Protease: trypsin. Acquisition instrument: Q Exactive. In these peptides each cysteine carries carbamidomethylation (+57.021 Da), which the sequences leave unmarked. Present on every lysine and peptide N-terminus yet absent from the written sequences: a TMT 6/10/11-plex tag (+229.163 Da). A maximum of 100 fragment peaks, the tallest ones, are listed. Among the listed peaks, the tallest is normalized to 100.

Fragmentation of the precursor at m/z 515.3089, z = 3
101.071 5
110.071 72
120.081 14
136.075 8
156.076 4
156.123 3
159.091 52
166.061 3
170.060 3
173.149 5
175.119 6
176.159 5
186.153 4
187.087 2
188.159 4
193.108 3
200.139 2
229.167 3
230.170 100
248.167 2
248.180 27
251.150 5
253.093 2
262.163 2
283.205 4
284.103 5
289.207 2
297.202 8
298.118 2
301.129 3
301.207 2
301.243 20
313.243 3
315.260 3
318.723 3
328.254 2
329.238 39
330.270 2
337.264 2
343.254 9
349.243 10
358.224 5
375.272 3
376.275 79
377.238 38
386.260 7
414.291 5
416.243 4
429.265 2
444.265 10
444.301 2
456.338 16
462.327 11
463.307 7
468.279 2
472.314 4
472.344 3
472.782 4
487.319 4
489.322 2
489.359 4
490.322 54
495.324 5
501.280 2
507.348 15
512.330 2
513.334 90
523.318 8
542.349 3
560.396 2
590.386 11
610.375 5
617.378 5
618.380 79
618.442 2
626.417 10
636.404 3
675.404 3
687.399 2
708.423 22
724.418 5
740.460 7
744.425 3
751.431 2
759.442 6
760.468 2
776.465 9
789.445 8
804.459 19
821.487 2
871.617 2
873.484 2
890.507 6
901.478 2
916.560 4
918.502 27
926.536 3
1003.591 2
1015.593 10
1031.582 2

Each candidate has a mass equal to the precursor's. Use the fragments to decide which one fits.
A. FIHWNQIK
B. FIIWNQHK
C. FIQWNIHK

The answer is C. Matched b and y fragment ions: 4 for A, 5 for B and 11 for C.

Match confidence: 0.99
Explained peaks:
- 376.275: y1
- 513.334: y2
- 626.417: y3
- 740.460: y4
- 926.536: y5
- 377.238: b1
- 490.322: b2
- 618.380: b3
- 804.459: b4
- 918.502: b5
- 1031.582: b6
- 495.324: y2-H2O
- 472.314: b2-H2O
- 901.478: b5-NH3
- 349.243: a1
- 462.327: a2
- 590.386: a3
- 776.465: a4
- 890.507: a5
- 1003.591: a6
- 251.150: internal IH
- 301.129: internal WN
- 101.071: imm(Q)
- 110.071: imm(H)
- 120.081: imm(F)
- 159.091: imm(W)
- 230.170: cleaved tag